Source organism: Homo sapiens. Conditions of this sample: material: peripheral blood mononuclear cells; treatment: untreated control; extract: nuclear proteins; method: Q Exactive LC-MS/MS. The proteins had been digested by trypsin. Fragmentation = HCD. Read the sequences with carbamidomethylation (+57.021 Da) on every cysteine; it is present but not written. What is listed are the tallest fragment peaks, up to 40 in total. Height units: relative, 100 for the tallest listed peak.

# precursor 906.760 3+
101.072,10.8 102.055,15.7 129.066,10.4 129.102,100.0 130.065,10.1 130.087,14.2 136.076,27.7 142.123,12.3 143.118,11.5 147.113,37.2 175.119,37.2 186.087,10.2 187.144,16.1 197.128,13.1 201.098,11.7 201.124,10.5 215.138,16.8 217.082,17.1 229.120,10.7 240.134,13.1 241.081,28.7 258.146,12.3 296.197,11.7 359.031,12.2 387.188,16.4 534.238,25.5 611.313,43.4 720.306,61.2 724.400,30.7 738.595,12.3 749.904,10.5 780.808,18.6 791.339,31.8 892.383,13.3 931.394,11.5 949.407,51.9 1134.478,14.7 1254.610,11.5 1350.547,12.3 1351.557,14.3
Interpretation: LTVEN[+0.9840]SPKQEAGISEGQGTAGEEEEK [40%] or LTVENSPKQEAGISEGQGTAGEEEEK with an M+1 precursor [30%] or LTVENSPKQ[+0.9840]EAGISEGQGTAGEEEEK [20%]
From protein: Density-regulated protein (DENR, O43583)
Protein positions: 68-93
What each peak is, taking the likeliest candidate: 101.072 immonium Q, 102.055 immonium E, 129.066 int. AG, 129.102 y1-H2O, 130.087 y1-NH3, 147.113 y1, 186.087 int. GQ, 187.144 a2, 197.128 b2-H2O, 201.124 int. TV, 215.138 b2, 217.082 int. SE, 229.120 int. VE, 258.146 y2-H2O, 296.197 b3-H2O, 387.188 y3-H2O, 534.238 y4, 611.313 int. PKQEAG, 720.306 y6, 791.339 y7, 892.383 y8, 931.394 y9-H2O, 949.407 y9, 1134.478 y11, 1350.547 y13, 1351.557 y13 13C